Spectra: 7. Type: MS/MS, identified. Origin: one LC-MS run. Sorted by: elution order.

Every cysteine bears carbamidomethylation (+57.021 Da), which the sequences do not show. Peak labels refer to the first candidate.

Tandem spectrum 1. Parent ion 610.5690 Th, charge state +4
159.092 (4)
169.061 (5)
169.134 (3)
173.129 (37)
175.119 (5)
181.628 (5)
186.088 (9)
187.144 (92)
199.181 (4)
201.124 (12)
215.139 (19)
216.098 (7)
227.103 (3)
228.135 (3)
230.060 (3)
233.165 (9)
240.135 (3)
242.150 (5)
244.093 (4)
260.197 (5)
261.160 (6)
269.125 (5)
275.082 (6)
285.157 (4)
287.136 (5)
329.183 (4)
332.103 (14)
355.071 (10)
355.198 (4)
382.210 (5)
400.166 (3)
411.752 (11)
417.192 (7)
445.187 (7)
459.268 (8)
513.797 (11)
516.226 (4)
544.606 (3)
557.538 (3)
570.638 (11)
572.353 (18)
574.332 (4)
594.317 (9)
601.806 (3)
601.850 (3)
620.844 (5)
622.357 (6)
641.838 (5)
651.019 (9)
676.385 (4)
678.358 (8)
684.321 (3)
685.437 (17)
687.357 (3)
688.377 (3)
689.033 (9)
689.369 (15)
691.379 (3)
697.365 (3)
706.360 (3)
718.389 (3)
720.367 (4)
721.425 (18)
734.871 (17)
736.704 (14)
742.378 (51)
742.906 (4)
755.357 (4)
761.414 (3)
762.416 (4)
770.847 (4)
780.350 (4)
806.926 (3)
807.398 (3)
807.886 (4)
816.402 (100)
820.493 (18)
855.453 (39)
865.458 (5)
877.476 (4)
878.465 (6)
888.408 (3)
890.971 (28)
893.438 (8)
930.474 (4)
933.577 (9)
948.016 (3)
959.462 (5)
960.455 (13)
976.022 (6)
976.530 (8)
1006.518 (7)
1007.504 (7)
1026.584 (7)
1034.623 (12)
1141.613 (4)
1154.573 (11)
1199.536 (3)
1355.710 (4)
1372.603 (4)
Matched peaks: {"187.144": "a2", "742.378": "y20+++", "855.453": "y15++", "890.971": "y16++", "215.139": "b2", "572.353": "y5", "685.437": "y6", "689.369": "y19+++ M+1", "332.103": "int CNG", "736.704": "b20+++", "513.797": "y9++", "411.752": "y7++", "570.638": "y15+++", "689.033": "y19+++", "594.317": "y16+++", "651.019": "y18+++", "459.268": "y4", "976.530": "y18++ M+1", "678.358": "y12++", "1026.584": "y9", "445.187": "int ICNG", "275.082": "int CN", "976.022": "y18++", "175.119": "y1", "242.150": "int GIA", "620.844": "y11++", "1141.613": "y10", "285.157": "int NGI", "355.198": "int PEK", "1355.710": "y12", "684.321": "int PEKDVD", "228.135": "int IN", "227.103": "int PE", "806.926": "y14++"}
Best match: TICNGIAPEKDVDGFHIINIGR
Posterior probability: 0.99

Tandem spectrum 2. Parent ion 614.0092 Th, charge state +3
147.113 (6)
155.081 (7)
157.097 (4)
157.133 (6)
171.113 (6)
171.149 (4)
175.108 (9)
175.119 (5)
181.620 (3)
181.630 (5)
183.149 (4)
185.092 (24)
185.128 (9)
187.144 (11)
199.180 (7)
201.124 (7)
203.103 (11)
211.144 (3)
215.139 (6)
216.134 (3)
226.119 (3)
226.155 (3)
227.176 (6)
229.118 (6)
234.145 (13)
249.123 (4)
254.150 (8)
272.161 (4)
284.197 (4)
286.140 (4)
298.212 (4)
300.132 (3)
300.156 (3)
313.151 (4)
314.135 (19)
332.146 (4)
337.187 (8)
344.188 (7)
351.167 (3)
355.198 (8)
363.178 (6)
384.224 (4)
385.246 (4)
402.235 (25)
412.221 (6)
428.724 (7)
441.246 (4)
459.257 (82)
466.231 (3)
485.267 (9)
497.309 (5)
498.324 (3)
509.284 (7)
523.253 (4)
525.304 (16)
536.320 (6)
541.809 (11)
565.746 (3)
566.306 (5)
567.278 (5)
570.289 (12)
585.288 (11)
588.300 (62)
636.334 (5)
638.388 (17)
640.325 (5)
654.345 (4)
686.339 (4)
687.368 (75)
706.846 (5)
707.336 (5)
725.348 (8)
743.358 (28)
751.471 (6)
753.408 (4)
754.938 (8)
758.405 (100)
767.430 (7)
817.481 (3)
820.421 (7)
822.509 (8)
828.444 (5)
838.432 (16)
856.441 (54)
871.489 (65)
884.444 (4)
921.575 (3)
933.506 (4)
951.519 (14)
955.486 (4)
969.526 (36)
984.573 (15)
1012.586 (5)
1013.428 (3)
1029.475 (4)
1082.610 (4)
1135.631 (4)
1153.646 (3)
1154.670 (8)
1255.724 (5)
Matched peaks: {"758.405": "y8", "459.257": "y5", "687.368": "y7", "871.489": "y9", "588.300": "y6", "856.441": "b9", "969.526": "b10", "743.358": "b8", "402.235": "y4", "185.092": "b2-H2O", "314.135": "b3-H2O", "838.432": "b9-H2O", "525.304": "int PGVTGL", "984.573": "y10", "951.519": "b10-H2O", "234.145": "y2", "570.289": "y6-H2O", "203.103": "b2", "585.288": "b6", "185.128": "int LA", "175.108": "a2", "725.348": "b8-H2O", "1154.670": "y12", "254.150": "int PGV", "355.198": "int PGVT", "754.938": "y16++", "155.081": "int PG", "344.188": "y7++", "199.180": "int LI-CO", "201.124": "int VT", "147.113": "y1", "227.176": "int LI", "229.118": "int VE", "412.221": "int PGVTG", "157.133": "int LA-CO", "171.113": "int GL", "567.278": "b6-H2O", "828.444": "a9", "1255.724": "y13", "686.339": "b7", "332.146": "b3", "1082.610": "b11", "1135.631": "b12-H2O", "157.097": "int GV", "272.161": "int TGL", "385.246": "int TGLI", "286.140": "y6-NH3++", "384.224": "y4-H2O", "441.246": "y5-H2O", "284.197": "int GLI", "313.151": "int GPAS", "298.212": "int ILA", "1153.646": "b12", "216.134": "y2-H2O", "300.156": "int AVE", "226.119": "int GPA"}
Best match: TTEPGVTGLILAVEGPASK
Posterior probability: 0.99
Looks chimeric with: GNQLQEFAAMLMPHQK [z=3] - b3 300.132, y4 509.284, y5 640.325, y6 753.408, y7 884.444, y8 955.486

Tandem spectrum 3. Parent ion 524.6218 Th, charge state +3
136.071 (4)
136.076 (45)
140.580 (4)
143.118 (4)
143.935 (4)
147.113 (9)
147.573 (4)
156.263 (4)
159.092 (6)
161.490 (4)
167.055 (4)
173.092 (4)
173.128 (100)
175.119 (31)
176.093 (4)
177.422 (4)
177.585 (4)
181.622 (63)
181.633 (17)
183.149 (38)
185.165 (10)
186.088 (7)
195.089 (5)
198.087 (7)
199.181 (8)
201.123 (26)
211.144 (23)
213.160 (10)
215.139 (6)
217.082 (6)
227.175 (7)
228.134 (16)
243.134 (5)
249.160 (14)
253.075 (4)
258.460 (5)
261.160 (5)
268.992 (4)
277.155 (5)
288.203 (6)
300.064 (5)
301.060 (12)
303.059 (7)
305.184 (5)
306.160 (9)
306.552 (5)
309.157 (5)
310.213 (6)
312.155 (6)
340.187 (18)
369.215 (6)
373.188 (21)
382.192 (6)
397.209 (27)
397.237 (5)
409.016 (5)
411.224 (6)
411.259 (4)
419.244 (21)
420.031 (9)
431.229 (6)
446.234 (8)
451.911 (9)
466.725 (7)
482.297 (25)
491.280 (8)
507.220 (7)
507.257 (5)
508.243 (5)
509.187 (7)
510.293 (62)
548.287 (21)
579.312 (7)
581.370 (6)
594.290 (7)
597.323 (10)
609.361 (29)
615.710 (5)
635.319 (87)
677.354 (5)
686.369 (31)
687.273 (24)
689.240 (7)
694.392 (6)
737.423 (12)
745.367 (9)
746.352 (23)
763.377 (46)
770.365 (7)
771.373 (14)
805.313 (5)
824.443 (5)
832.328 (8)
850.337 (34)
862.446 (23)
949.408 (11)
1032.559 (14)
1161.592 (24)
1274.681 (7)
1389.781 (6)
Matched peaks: {"173.128": "a2", "635.319": "y5", "510.293": "int PLEGL", "763.377": "y6", "175.119": "y1", "686.369": "y12++", "609.361": "int PLEGLV", "397.209": "int PLEG", "201.123": "b2", "1161.592": "y10", "862.446": "y7", "746.352": "y6-NH3", "419.244": "y3", "373.188": "y6-H2O++", "548.287": "y4", "340.187": "int PLE", "1032.559": "y9", "597.323": "b6", "745.367": "y6-H2O", "306.160": "y2", "1274.681": "y11", "579.312": "b6-H2O", "382.192": "y6++", "309.157": "y5-H2O++", "411.259": "b4"}
Best match: SIPLEGLVQSELMR
Posterior probability: 0.99

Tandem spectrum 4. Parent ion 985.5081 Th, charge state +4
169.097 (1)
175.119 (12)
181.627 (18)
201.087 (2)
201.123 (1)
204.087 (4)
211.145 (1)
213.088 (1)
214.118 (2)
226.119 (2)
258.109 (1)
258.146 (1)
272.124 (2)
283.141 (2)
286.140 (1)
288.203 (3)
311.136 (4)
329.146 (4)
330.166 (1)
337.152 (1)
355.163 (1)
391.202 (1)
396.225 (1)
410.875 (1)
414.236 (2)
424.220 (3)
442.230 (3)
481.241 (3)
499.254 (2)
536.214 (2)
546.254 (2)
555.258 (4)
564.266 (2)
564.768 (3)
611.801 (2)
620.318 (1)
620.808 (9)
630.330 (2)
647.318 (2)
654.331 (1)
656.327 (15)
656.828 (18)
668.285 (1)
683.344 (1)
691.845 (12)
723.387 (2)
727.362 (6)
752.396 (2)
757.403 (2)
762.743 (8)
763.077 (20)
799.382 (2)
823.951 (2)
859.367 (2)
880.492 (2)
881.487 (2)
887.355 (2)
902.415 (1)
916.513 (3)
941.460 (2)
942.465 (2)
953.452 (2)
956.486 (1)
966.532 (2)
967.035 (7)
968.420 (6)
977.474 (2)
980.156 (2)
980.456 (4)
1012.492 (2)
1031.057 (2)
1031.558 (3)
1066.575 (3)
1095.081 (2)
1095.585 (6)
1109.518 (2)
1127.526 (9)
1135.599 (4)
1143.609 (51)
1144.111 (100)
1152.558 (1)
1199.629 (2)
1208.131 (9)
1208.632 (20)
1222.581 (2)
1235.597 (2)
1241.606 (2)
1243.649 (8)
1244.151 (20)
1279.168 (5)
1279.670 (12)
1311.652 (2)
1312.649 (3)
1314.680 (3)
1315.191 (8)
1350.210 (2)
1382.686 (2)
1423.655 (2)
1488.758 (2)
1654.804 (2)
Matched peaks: {"1144.111": "y21++ M+1", "1143.609": "y21++", "1208.632": "y22++ M+1", "1244.151": "y23++ M+1", "763.077": "y21+++ M+1", "1279.670": "y24++ M+1", "175.119": "y1", "1208.131": "y22++", "1127.526": "b12", "762.743": "y21+++", "1243.649": "y23++", "1315.191": "y25++ M+1", "1279.168": "y24++", "311.136": "b4-H2O", "329.146": "b4", "424.220": "b5-H2O", "442.230": "b5", "1314.680": "y25++", "1066.575": "y19++", "1031.558": "y18++ M+1", "288.203": "y2", "1312.649": "b14 M+1", "481.241": "b6-H2O", "1199.629": "y22-NH3++", "966.532": "y17++", "1350.210": "y26++", "1311.652": "b14", "499.254": "b6", "201.087": "b2", "226.119": "int GPA", "414.236": "a5", "880.492": "y15++", "1382.686": "b15", "272.124": "int AAE", "1109.518": "b12-H2O", "1095.081": "y20++", "823.951": "y14++", "752.396": "y6", "1031.057": "y18++", "214.118": "int AAA", "355.163": "int AEPG", "258.109": "b3"}
Best match: EAGALGPATETELAAAAEPGAETALTLQGLRPETAYELR
Posterior probability: 0.99

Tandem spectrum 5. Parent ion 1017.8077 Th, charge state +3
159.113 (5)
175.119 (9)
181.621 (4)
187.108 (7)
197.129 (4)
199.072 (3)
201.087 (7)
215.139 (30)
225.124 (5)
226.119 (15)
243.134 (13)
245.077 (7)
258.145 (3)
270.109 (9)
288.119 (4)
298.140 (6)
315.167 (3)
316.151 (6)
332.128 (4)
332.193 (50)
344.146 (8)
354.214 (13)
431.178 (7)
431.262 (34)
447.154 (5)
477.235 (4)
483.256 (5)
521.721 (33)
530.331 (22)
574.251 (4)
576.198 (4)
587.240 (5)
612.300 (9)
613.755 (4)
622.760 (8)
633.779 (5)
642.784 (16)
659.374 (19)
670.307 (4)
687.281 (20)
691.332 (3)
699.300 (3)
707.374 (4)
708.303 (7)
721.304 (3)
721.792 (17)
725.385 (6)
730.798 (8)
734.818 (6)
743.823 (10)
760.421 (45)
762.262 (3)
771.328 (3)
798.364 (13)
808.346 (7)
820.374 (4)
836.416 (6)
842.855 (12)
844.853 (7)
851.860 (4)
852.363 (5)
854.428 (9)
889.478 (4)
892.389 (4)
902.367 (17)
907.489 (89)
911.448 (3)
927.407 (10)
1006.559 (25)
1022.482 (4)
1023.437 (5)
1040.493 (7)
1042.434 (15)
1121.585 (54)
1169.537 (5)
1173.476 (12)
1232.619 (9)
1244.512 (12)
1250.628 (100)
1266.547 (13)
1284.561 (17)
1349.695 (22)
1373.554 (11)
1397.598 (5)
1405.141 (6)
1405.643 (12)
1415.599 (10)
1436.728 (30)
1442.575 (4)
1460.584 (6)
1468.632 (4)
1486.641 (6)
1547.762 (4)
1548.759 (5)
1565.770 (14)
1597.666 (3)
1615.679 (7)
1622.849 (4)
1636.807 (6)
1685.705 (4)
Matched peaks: {"1250.628": "y11", "907.489": "y8", "1121.585": "y10", "332.193": "y3", "760.421": "y7", "431.262": "y4", "1436.728": "y13", "215.139": "a2", "1006.559": "y9", "1349.695": "y12", "530.331": "y5", "659.374": "y6", "1284.561": "b11", "642.784": "b11++", "226.119": "int PQ", "1565.770": "y14", "354.214": "int PQK", "1266.547": "b11-H2O", "243.134": "b2", "1405.643": "y25++ M+1", "842.855": "b15-H2O++", "743.823": "b13++", "1415.599": "b12", "854.428": "b7", "1232.619": "y11-H2O", "612.300": "int PQKEE", "270.109": "int AES-H2O", "344.146": "int VED", "808.346": "b14++", "187.108": "int SV", "245.077": "int ED", "201.087": "int AE", "708.303": "b12++", "1615.679": "b14", "1040.493": "b9", "431.178": "int SVED", "836.416": "b7-H2O", "1486.641": "b13", "725.385": "b6", "1405.141": "y25++", "734.818": "b13-H2O++", "1636.807": "y15", "316.151": "int ESV", "298.140": "int ESV-H2O", "633.779": "b11-H2O++", "1397.598": "b12-H2O", "852.363": "b15++ M+1", "483.256": "int PQKE", "1169.537": "b10", "159.113": "int SV-CO", "447.154": "int EDMA", "225.124": "b2-H2O", "1023.437": "b18++", "1548.759": "y14-H2O M+1", "288.119": "int AES", "1547.762": "y14-H2O", "1468.632": "b13-H2O", "851.860": "b15++", "707.374": "b6-H2O", "1022.482": "b9-H2O", "477.235": "int VFTE", "889.478": "y8-H2O", "332.128": "int MAE", "892.389": "b16-H2O++", "258.145": "y2-NH3", "1597.666": "b14-H2O", "911.448": "b8", "699.300": "b12-H2O++", "315.167": "y3-NH3"}
Best match: ELPQKEEGEEDMAESVEDVFTEVVGQK
Posterior probability: 0.99

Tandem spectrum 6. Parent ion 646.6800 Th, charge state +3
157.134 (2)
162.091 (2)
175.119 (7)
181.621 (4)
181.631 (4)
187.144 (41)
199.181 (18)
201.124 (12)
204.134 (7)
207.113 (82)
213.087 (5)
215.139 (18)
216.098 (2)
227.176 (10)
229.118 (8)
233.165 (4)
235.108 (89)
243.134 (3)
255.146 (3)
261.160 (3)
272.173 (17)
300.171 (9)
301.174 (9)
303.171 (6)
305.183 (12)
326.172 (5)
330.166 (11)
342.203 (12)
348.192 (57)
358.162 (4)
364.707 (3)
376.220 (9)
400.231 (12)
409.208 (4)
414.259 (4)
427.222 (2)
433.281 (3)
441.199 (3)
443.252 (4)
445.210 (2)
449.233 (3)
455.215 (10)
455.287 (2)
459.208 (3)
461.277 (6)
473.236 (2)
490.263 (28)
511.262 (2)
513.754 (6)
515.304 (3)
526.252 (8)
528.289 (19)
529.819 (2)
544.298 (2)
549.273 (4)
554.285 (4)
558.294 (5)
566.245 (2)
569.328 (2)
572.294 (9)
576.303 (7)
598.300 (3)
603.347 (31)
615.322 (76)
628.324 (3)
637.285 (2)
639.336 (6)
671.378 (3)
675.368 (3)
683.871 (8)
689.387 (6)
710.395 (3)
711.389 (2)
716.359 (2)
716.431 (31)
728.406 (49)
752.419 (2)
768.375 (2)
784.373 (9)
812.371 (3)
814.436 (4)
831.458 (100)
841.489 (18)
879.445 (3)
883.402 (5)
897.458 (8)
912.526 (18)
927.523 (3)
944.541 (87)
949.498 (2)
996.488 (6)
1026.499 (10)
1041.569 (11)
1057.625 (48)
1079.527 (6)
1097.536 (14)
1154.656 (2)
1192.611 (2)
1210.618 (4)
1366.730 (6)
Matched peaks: {"615.322": "y5", "728.406": "y6", "187.144": "a2", "528.289": "y4", "841.489": "y7", "912.526": "y8", "215.139": "b2", "272.173": "y2", "1097.536": "b10", "342.203": "int IDI", "400.231": "y3", "330.166": "b3", "1041.569": "y9", "455.215": "int DIEP", "1026.499": "b9", "572.294": "b5", "784.373": "b7", "526.252": "int PDIEA", "683.871": "y12++", "897.458": "b8", "175.119": "y1", "1366.730": "y12", "1079.527": "b10-H2O", "639.336": "int PDIEAL", "326.172": "int PDI", "554.285": "b5-H2O", "443.252": "b4", "358.162": "int DIE", "1210.618": "b11", "255.146": "y2-NH3", "598.300": "y5-NH3", "710.395": "y6-H2O", "879.445": "b8-H2O", "364.707": "y6++", "1192.611": "b11-H2O", "511.262": "y4-NH3", "1154.656": "y10", "544.298": "a5"}
Best match: TIDIEPDIEALLSQQPR
Posterior probability: 0.99
Looks chimeric with: SFLLDLLNATGK [z=2] - y2 204.134, b2 235.108, y3 305.183, b3 348.192, y4 376.220, b4 461.277, y5 490.263, b5 576.303, y6 603.347, b6 689.387, y7 716.431, y8 831.458, y9 944.541, y10 1057.625

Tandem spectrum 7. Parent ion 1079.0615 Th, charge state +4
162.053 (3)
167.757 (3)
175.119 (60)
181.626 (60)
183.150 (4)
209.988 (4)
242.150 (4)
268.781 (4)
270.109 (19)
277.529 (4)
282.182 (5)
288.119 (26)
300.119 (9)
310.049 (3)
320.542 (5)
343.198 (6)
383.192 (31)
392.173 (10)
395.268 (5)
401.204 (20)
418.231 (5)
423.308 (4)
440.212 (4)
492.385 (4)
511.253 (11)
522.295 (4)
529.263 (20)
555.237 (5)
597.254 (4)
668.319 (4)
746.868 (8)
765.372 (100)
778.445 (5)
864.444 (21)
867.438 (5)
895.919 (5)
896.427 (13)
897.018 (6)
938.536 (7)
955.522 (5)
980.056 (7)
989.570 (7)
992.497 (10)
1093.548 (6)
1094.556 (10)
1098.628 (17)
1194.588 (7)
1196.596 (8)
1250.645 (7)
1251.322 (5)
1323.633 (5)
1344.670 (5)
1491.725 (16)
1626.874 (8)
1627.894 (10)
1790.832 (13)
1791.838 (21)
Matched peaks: {"765.372": "y6", "175.119": "y1", "383.192": "y6++", "288.119": "b3", "1791.838": "y16 M+1", "864.444": "y7", "529.263": "b5", "401.204": "b4", "270.109": "b3-H2O", "1491.725": "y13", "1790.832": "y16", "511.253": "b5-H2O", "992.497": "y8", "392.173": "y3", "300.119": "int PSD", "1626.874": "b15", "1194.588": "y10", "343.198": "int TLQ", "1093.548": "y9", "1323.633": "y11", "895.919": "y16++", "555.237": "y4", "282.182": "int ALP", "395.268": "int LPAL", "668.319": "y5", "242.150": "int LQ", "597.254": "int PSDPAE"}
Best match: DATLQPPLQDILHALPALIQTATTPSDPAETTQVPLYCGR
Posterior probability: 0.90

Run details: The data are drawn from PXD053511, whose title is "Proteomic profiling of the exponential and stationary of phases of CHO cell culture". This one is from Cricetulus griseus. A non-antibody-producing CHO-K1GS cell line was grown in shake flasks to compare the proteome of exponential and stationary growth phases. Cells were harvested at 96 h (exponential, n = 4 flasks) and at 168 h (stationary, n = 4 flasks) after seeding. Conditions of this sample: strain: CHO-K1GS (non-antibody producing); material: cell pellet; medium: CD FortiCHO with 4 mM L-glutamine; treatment: cycloheximide before harvest; dose: 100 µg/ml for 5 min; time: 96 h (exponential phase). Proteins were subjected to digestion with trypsin. Run on Orbitrap Eclipse, fragmented with HCD.